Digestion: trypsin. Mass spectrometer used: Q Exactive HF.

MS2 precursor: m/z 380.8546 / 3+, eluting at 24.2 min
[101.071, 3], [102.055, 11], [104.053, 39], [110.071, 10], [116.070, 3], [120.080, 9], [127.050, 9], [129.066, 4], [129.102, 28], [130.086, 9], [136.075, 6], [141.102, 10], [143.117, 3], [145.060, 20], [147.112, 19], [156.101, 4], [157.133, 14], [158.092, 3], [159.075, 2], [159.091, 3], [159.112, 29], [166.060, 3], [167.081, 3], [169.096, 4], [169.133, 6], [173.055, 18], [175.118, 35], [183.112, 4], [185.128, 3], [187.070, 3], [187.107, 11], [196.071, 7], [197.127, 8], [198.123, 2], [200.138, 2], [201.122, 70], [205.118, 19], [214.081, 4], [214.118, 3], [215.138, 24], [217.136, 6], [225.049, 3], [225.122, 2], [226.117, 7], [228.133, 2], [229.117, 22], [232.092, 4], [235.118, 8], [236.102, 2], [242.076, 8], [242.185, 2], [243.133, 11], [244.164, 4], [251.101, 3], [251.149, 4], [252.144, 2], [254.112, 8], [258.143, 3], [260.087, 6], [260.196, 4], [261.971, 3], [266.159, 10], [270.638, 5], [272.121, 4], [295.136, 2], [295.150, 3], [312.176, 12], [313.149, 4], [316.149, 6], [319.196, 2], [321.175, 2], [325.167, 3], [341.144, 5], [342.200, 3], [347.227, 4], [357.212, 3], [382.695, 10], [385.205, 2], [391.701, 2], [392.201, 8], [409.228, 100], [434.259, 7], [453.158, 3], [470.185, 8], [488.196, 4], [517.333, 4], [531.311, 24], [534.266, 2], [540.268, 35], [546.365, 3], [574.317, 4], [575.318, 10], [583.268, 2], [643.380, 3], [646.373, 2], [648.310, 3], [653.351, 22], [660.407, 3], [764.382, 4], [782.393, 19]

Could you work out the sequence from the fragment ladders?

The precursor's neutral mass is 1139.542 Da, given m/z 380.8546 and charge 3+.

Reading from the C-terminal end, the y series starts at water plus a proton (19.018):
y1 175.118: +156.100 = R
y2 312.176: +137.058 = H
y3 409.228: +97.052 = P
y4 540.268: +131.040 = M
y5 653.351: +113.083 = L/I
y6 782.393: +129.042 = E
How far from the last y ion to MH+? 358.16 = an open gap

b series, read from the N-terminus, beginning at a proton (1.007):
b2 173.055: +172.048 = perhaps D + G (order unknown)
b3 260.087: +87.032 = S
b5 488.196: +228.109 = perhaps D + L/I, or E + V, or M + P (order unknown)

b 260.087 plus y 782.393 differs from the neutral mass plus two protons by 99.08 = V

Putting the steps together: <172.048>SVELMPHR. This is not a full sequence. L is written for L/I.

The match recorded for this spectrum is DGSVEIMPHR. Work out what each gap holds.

172.048: DG, 172.048 by calculation
Whole peptide: calculated 1139.539 Da, measured 1139.542.

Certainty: 99%
Labelled peaks:
| m/z | ion |
|---|---|
| 175.12 | y1 |
| 312.18 | y2 |
| 409.23 | y3 |
| 205.12 | y3^2 |
| 540.27 | y4 |
| 270.64 | y4^2 |
| 653.35 | y5 |
| 782.39 | y6 |
| 391.70 | y6^2 |
| 173.06 | b2 |
| 260.09 | b3 |
| 488.20 | b5 |
| 158.09 | y1-17 |
| 295.15 | y2-17 |
| 392.20 | y3-17 |
| 764.38 | y6-18 |
| 382.70 | y6-18^2 |
| 242.08 | b3-18 |
| 341.14 | b4-18 |
| 470.19 | b5-18 |
| 583.27 | b6-18 |
| 145.06 | a2 |
| 232.09 | a3 |
| 159.11 | int SV-28 |
| 169.10 | int SV-18 |
| 187.11 | int SV |
| 201.12 | int VE-28 |
| 215.14 | int EI-28 |
| 225.12 | int EI-18 |
| 229.12 | int VE |
| 235.12 | int PH |
| 243.13 | int EI |
| 316.15 | int SVE |
| 342.20 | int VEI |
| 102.06 | E immonium |
| 104.05 | M immonium |
| 110.07 | H immonium |